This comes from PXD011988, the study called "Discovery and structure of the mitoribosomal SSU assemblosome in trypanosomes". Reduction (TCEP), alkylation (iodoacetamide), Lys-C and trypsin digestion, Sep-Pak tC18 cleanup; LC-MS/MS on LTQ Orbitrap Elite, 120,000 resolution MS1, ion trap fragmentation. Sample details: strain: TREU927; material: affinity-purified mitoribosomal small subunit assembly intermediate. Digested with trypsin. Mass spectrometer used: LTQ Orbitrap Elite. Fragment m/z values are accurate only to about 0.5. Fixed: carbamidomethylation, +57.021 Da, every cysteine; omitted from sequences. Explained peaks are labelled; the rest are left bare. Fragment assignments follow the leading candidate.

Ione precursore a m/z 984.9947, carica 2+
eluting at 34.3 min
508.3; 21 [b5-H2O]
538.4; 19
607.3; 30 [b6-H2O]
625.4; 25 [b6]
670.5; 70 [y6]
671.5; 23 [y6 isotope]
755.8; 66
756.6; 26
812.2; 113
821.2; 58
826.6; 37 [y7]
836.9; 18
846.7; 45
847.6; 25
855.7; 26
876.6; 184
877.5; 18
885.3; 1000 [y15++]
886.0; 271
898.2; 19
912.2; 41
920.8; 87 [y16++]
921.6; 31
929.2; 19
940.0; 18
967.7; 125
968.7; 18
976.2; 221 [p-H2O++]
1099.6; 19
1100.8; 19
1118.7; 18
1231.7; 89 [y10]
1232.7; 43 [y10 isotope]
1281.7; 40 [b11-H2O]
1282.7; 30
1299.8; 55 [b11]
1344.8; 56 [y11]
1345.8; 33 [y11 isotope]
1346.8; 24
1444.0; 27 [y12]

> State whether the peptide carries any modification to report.
No, none to report.

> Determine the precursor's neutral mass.
1967.975 Da; that is (m/z − 1.00728) times 2.

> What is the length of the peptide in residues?
The peptide is 17 residues long.

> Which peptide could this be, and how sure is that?
- EAPPMVINCMRPQNALK, very high

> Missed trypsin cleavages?
There are none.

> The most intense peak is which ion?
Peak at m/z 885.3, assigned y15++: the last 15 residues (PPMVINCMRPQNALK), charge 2+.

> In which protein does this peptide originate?
Spliced leader RNA PSE-promoter transcription factor, putative (Tb07.27M11.650, Q57WR3), residues 457 to 473.